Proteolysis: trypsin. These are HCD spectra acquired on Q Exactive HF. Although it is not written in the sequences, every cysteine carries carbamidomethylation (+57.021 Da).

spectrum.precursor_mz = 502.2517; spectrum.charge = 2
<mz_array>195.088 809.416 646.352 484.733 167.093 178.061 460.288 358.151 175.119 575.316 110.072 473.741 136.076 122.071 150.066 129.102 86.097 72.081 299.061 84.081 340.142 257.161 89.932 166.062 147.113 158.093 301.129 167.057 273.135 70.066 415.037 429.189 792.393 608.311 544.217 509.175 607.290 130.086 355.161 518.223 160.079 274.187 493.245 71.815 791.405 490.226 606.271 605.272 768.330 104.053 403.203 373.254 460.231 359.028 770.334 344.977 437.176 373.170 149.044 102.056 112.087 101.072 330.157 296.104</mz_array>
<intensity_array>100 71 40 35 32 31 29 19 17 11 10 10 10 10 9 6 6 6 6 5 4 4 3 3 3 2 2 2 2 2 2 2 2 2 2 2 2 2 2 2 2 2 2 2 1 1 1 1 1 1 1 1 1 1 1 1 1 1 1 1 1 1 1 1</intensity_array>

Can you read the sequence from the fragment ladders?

The precursor ion (m/z 502.2517, charge 2+) has a neutral mass of 1002.489 Da.

y ions read from the C-terminal end; the starting point is water plus a proton (19.018):
y1 175.119: +156.101 = R
y2 274.187: +99.068 = V
y3 373.254: +99.067 = V
y4 460.288: +87.034 = S
y5 575.316: +115.028 = D
y6 646.352: +71.036 = A
y7 809.416: +163.064 = Y
From the last y ion to the whole peptide (MH+): 194.08 = a gap that may be G + H (this step gives no order)

The b series goes from the N-terminus, and its starting value is a proton (1.007):
b2 195.088: +194.081 = a gap that may be G + H (this step gives no order)
b3 358.151: +163.063 = Y
b4 429.189: +71.038 = A
b5 544.217: +115.028 = D

That gives {194.081}YADSVVR; these steps do not settle the rest.

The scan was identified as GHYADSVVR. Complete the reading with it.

GH weighs 194.080, for the gap of 194.081.
Its calculated mass is 1002.488 Da, and the precursor gives 1002.489.

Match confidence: 0.99
Matched peaks: 72.08 [imm. V], 110.07 [imm. H], 112.09 [imm. R-NH3], 136.08 [imm. Y], 158.09 [y1-NH3], 167.09 [a2], 175.12 [y1], 195.09 [b2], 257.16 [y2-NH3], 273.14 [int. HY-CO], 274.19 [y2], 301.13 [int. HY], 330.16 [a3], 340.14 [b3-H2O], 358.15 [b3], 373.17 [int. ADSV], 373.25 [y3], 429.19 [b4], 460.29 [y4], 473.74 [y8(2+)], 493.25 [precursor-H2O(2+)], 544.22 [b5], 575.32 [y5], 646.35 [y6], 791.41 [y7-H2O], 792.39 [y7-NH3], 809.42 [y7]